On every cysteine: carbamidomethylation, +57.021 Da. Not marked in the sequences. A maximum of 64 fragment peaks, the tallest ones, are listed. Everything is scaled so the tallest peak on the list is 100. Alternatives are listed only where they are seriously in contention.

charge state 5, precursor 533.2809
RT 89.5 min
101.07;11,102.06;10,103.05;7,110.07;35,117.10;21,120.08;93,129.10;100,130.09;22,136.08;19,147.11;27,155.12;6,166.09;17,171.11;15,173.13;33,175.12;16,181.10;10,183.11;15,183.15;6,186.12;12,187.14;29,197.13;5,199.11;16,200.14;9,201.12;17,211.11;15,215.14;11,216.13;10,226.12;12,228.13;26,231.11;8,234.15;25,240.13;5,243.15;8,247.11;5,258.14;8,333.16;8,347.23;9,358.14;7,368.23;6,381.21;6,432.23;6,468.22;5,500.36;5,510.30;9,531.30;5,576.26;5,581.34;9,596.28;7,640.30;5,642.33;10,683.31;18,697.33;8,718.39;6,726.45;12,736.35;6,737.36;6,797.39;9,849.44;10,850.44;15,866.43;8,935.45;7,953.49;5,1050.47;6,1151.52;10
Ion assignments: 147.11 y1; 234.15 y2; 347.23 y3; 510.30 y4; 581.34 y5; 718.39 y6; 240.13 y6+++; 935.45 y8; 468.22 y8++; 1050.47 y9; 1151.52 y10; 576.26 y10++; 640.30 y11++; 697.33 y12++; 797.39 y14++; 228.13 b2; 129.10 y1-H2O; 130.09 y1-NH3; 216.13 y2-H2O; 211.11 b2-NH3; 642.33 b6-NH3; 200.14 a2; 333.16 int M(ox)GK; 432.23 int VM(ox)GK; 101.07 immonium Q; 110.07 immonium H; 136.08 immonium Y
Interpretation: VQVM(ox)GKVPTISINKTDGCHAYLSK
Est. probability: 99%
Monoisotopic mass: 2661.3618 Da
Matched intensity: 46%
Bond coverage: 13 of 23
Source protein: Adenylyl cyclase-associated protein 1 (CAP1, Q01518)
Position in protein: 399-422
Order not fixed by the main ion series: V1-Q2, V3-I10, S11-I12, G17-C18

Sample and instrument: The biological source of the sample is Homo sapiens. Sample details: material: peripheral blood mononuclear cells; treatment: inflammatory stimulation; extract: cytoplasmic protein fraction; method: Q Exactive, shotgun LC-MS/MS. The digestion used trypsin. The method of fragmentation was HCD.